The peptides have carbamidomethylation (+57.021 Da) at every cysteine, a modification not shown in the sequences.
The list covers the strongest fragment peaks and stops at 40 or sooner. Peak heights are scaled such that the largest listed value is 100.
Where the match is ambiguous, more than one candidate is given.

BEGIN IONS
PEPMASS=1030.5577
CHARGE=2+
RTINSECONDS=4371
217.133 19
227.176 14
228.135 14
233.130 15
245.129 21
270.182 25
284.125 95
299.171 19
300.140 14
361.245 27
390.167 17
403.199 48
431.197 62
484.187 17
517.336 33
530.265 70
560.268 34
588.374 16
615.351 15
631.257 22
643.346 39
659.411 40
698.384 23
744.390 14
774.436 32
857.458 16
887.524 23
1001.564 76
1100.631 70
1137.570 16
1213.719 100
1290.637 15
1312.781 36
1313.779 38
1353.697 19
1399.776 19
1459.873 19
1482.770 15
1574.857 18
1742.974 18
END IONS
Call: VSMPADFVLVNLDAAGVTIK
Confidence in the match: confident, 99%
Mods: none | Calculated mass: 2059.1024 Da | Precursor mass error: -0.7 ppm | Explained intensity: 66% | Bond coverage: 11 of 19 | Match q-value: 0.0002 | Organism: Galleria mellonella | Measured neutral mass: 2059.101 Da | Residues whose order the peaks leave open: V1-M3, P4-F7, G16-V17, T18-K20
Identified fragments:
ion	m/z
NL internal	228.14
PAD internal	284.13
AAGV internal	299.17
b3-H2O	300.14
y3	361.25
PADF internal	431.20
y5	517.34
PADFV internal	530.27
y6	588.37
PADFVL internal	643.35
y7	659.41
y8	774.44
y9	887.52
y10	1001.56
y11	1100.63
y12	1213.72
y13	1312.78
y13 iso1	1313.78
y17	1742.97

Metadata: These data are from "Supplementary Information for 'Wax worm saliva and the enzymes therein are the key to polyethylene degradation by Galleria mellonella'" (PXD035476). Sample species: Galleria mellonella. The sample: material: saliva; time: larva; medium: beeswax. The proteins were cleaved with trypsin. Spectra were acquired on Q Exactive HF.